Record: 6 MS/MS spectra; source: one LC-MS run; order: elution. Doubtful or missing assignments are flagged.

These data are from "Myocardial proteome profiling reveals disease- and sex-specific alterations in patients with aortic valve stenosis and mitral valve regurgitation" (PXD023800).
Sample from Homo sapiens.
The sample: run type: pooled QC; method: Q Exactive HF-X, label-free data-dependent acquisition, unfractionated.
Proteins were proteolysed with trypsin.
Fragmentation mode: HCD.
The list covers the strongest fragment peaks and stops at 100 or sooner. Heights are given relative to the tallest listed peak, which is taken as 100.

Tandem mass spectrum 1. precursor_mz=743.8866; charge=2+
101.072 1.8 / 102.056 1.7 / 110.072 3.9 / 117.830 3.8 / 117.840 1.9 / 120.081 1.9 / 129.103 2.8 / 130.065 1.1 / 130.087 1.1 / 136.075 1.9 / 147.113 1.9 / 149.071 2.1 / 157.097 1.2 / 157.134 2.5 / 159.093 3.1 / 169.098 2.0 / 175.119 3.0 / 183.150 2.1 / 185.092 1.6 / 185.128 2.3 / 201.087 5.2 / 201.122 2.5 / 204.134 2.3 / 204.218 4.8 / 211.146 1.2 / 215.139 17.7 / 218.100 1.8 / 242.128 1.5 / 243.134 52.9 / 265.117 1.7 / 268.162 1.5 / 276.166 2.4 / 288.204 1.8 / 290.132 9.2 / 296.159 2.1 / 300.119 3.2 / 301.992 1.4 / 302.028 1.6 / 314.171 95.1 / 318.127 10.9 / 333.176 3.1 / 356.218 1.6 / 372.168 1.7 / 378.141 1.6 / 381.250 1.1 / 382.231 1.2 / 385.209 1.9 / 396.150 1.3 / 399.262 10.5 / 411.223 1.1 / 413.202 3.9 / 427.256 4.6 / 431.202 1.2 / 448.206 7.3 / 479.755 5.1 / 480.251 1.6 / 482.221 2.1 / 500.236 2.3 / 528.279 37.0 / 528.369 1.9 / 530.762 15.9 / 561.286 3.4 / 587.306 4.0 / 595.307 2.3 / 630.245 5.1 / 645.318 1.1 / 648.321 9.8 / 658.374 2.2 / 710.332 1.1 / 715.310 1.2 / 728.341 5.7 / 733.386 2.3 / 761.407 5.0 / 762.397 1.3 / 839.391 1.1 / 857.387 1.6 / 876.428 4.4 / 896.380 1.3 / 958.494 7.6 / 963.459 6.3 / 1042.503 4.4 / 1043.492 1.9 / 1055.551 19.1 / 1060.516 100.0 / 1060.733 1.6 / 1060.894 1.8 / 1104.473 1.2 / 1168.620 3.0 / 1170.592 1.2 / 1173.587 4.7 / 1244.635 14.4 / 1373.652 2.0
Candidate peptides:
1) IEALPSDISIDEGK (99%)
Matched intensity: 68% | Bonds covered: 12 of 13 | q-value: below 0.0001
Peaks accounted for: y1 +K 147.113, y2 +G 204.134, y3 +E 333.176, y4 +D 448.206, y5 +I 561.286, y6 +S 648.321, y7 +I 761.407, y8 +D 876.428, y9 +S 963.459, y10 +P 1060.516, y10^2 530.762, y11 +L 1173.587, y11^2 587.306, y12 +A 1244.635, b2 +IE 243.134, b3 +A 314.171, b4 +L 427.256, y1-18 129.103, y1-17 130.087, y10-18 1042.503, y10-17 1043.492, b3-18 296.159, a2 215.139, a4 399.262, internal PS-28 157.097, internal AL-28 157.134, internal LP-28 183.150, internal PS 185.092, internal AL 185.128, internal EA 201.087, internal IS 201.122, internal LP 211.146, internal PSD 300.119, internal EALP 411.223, internal LPSD 413.202, internal PSDIS 500.236, imm(E) 102.056

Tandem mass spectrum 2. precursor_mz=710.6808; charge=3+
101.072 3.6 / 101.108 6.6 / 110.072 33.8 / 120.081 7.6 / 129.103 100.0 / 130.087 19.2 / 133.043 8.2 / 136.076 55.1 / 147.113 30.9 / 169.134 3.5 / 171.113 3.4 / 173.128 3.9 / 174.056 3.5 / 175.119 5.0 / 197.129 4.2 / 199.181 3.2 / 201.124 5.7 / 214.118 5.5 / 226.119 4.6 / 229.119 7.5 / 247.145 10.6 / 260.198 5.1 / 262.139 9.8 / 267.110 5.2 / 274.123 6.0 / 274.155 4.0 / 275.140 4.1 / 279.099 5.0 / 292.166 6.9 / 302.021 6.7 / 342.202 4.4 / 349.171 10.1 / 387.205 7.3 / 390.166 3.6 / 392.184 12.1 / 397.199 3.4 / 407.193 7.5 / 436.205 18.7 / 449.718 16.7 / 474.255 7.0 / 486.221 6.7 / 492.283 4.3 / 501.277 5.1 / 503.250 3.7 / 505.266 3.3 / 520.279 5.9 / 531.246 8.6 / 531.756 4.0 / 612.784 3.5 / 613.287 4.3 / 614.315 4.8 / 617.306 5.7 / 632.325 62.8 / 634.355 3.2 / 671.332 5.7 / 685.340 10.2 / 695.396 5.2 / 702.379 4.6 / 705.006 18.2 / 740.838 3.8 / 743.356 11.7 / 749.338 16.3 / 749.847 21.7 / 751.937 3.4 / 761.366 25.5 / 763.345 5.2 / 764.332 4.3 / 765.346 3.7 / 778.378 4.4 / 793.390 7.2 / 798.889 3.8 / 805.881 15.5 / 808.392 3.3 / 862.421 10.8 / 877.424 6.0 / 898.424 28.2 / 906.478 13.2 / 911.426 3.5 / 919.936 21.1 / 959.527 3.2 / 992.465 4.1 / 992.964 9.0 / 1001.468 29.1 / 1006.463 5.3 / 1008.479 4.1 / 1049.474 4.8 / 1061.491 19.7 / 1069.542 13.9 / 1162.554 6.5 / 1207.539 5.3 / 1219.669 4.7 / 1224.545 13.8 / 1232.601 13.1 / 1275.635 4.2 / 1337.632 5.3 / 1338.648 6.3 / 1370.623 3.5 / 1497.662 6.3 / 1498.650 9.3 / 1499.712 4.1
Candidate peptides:
1) KYDLLC[Carbamidomethyl]LYYHEPVSSDK (99%)
Matched intensity: 81% | Bonds covered: 15 of 16 | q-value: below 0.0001
Peaks accounted for: y1 +K 147.113, y2 +D 262.139, y3 +S 349.171, y4 +S 436.205, y6 +PV 632.325, y7 +E 761.366, y8 +H 898.424, y8^2 449.718, y9 +Y 1061.491, y9^2 531.246, y10 +Y 1224.545, y10^2 612.784, y11 +L 1337.632, y12 +C[Carbamidomethyl] 1497.662, y12^2 749.338, y13^2 +L 805.881, y14^2 +L 862.421, y15^2 +D 919.936, y16^2 +Y 1001.468, b2 +KY 292.166, b3 +D 407.193, b4 +L 520.279, b6 +LC[Carbamidomethyl] 793.390, b6^2 397.199, b7 +L 906.478, b8 +Y 1069.542, b9 +Y 1232.601, b10^2 +H 685.340, b11^2 +E 749.847, b16^2 992.465, y1-18 129.103, y1-17 130.087, y6-18 614.315, y7-18 743.356, y10-17 1207.539, y15-17^2 911.426, y16-17^2 992.964, b2-18 274.155, b2-17 275.140, b3-17 390.166, b4-17 503.250, a1 101.108, a4 492.283, p-17^3 705.006, internal PV-28 169.134, internal PV 197.129, internal DL-28 201.124, internal DL 229.119, internal HE 267.110, internal LC[Carbamidomethyl] 274.123, internal YD 279.099, internal DLL 342.202, internal LLC[Carbamidomethyl] 387.205, internal YDL 392.184, internal PVSSD 486.221, internal YDLL 505.266, imm(H) 110.072, imm(C(cam)) 133.043, imm(Y) 136.076, y10^2 13C 613.287

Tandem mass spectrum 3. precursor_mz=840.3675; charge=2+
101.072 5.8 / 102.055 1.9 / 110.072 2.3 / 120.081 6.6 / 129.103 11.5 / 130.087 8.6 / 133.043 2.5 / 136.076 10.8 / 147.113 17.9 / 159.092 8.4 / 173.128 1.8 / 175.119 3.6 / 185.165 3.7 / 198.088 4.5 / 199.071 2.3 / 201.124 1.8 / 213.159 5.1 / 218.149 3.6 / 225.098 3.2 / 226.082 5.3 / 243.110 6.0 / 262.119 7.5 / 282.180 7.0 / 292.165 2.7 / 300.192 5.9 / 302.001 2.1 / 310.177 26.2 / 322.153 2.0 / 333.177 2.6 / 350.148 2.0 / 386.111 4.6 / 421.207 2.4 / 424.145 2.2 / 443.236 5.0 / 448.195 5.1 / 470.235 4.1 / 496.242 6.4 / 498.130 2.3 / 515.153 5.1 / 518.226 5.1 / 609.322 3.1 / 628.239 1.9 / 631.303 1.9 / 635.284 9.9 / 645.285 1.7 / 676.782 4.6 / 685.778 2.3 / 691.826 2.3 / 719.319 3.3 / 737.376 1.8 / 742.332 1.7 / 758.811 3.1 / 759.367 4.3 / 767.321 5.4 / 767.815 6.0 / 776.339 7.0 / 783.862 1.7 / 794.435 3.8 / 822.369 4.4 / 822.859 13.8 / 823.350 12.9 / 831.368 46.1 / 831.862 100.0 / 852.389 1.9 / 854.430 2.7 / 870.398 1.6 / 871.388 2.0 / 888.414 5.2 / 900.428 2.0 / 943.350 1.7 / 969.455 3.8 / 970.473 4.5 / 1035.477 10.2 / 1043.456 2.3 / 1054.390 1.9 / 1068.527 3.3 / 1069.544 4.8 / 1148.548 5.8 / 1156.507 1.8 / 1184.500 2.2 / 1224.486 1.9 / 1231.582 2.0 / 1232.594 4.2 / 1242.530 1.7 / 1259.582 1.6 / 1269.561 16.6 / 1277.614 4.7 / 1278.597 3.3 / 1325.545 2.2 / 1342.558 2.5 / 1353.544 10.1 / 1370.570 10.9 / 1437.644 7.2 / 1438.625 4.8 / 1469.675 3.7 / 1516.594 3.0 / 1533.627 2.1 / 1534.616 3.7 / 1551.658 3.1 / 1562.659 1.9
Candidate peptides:
1) KESMFSWDETEYK (75%)
Peaks accounted for: y1 +K 147.113, y2 +Y 310.177, y12 1551.658, b11 1370.570, b11^2 685.778, b12 +Y 1533.627, b12^2 767.321, y1-18 129.103, y1-17 130.087, y2-18 292.165, y3-18 421.207, y12-17 1534.616, y12-17^2 767.815, b10-17 1224.486, b11-17 1353.544, b11-18^2 676.782, b12-17 1516.594, b12-17^2 758.811, p-18^2 831.368, p-17^2 831.862, imm(E) 102.055, imm(F) 120.081, imm(Y) 136.076, imm(W) 159.092

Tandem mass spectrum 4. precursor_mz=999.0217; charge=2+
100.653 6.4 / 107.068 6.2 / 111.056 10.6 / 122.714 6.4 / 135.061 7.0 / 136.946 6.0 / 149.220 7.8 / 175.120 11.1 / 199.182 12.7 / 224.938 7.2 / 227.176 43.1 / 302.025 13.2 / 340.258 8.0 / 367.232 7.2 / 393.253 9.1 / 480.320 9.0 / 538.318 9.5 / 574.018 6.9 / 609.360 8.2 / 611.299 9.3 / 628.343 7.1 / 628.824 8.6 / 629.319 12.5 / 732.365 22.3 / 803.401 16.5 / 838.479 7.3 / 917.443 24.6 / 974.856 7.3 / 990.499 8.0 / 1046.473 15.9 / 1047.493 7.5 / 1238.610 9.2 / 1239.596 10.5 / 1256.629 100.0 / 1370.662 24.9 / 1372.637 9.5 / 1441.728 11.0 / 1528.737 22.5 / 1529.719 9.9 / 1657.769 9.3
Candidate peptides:
1) ILIESANPLENAGQDSAVR (99%)
Matched intensity: 70% | Bonds covered: 12 of 18 | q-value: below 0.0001
Peaks accounted for: y1 +R 175.120, y7 732.365, y8 +A 803.401, y9 +N 917.443, y10 +E 1046.473, y12 +PL 1256.629, y12^2 628.824, y13 +N 1370.662, y14 +A 1441.728, y15 +S 1528.737, y16 +E 1657.769, b2 +IL 227.176, b3 +I 340.258, b8 838.479, y12-18 1238.610, y12-17 1239.596, b5-18 538.318, b6-18 609.360, a2 199.182, p-17^2 990.499

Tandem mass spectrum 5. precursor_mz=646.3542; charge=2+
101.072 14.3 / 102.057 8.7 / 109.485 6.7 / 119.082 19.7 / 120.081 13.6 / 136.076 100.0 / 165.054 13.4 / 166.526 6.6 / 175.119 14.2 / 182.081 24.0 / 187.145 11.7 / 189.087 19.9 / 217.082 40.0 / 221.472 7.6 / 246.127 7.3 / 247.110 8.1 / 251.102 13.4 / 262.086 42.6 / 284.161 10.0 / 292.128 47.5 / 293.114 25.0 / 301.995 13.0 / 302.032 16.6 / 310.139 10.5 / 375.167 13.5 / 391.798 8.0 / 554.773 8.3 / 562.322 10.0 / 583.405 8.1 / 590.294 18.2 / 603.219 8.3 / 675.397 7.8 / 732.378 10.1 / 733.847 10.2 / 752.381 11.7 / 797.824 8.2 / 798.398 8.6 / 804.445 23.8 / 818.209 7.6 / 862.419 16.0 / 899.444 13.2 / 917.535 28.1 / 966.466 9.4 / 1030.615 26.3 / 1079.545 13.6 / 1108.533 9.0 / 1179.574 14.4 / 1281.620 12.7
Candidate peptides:
1) TC[Carbamidomethyl]ILEILNSTK (90%)
Matched intensity: 20% | Bonds covered: 5 of 10 | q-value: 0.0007
Peaks accounted for: y5 562.322, y6 +I 675.397, y7 +E 804.445, y8 +L 917.535, y9 +I 1030.615, b2 +TC[Carbamidomethyl] 262.086, b3 +I 375.167, imm(E) 102.057

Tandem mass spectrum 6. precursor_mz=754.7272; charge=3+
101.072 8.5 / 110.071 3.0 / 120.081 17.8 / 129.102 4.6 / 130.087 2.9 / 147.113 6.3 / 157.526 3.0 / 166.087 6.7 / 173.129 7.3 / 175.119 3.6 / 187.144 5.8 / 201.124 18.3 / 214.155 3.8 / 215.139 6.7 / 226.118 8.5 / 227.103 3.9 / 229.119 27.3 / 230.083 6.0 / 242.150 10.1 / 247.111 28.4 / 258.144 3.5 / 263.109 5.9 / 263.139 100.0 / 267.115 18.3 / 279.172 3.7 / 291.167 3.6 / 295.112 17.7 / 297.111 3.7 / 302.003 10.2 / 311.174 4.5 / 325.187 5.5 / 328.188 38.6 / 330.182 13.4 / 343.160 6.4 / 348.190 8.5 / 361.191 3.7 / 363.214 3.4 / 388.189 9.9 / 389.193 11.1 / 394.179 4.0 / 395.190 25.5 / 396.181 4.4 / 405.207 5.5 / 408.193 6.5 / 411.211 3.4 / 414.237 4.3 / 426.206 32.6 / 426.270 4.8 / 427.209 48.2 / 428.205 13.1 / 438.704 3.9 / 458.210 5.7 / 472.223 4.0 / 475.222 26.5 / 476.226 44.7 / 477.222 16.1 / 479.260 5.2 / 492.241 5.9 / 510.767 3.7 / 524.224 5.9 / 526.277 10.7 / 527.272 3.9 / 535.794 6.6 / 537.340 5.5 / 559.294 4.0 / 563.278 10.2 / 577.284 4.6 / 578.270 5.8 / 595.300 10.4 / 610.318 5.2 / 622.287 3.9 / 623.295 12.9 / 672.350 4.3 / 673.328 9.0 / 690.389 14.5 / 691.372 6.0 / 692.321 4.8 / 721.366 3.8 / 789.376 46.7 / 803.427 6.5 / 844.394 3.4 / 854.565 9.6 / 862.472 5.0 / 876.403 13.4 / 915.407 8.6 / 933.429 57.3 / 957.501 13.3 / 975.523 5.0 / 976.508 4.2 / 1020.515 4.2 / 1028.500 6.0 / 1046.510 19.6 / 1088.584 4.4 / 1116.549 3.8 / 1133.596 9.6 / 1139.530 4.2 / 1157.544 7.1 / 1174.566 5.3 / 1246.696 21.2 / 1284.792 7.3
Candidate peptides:
1) ISFIDNIATLQLGSPEASNSGK (99%)
Matched intensity: 37% | Bonds covered: 15 of 21 | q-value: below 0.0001
Peaks accounted for: y1 +K 147.113, y3 +SG 291.167, y4 +N 405.207, y5 +S 492.241, y6 +A 563.278, y7 +E 692.321, y8 +P 789.376, y8^2 395.190, y9 +S 876.403, y9^2 438.704, y10 +G 933.429, y11 +L 1046.510, y12 +Q 1174.566, b2 +IS 201.124, b3 +F 348.190, b7 803.427, b9 +AT 975.523, b10 +L 1088.584, y1-18 129.102, y1-17 130.087, y4-17 388.189, y5-17 475.222, y10-18 915.407, y10-18^2 458.210, y11-18 1028.500, y12-17 1157.544, y15-18^2 721.366, b3-18 330.182, b6-17 673.328, b9-18 957.501, a2 173.129, internal LGS 258.144, internal IDN 343.160, internal ATLQ 414.237, imm(Q) 101.072, imm(F) 120.081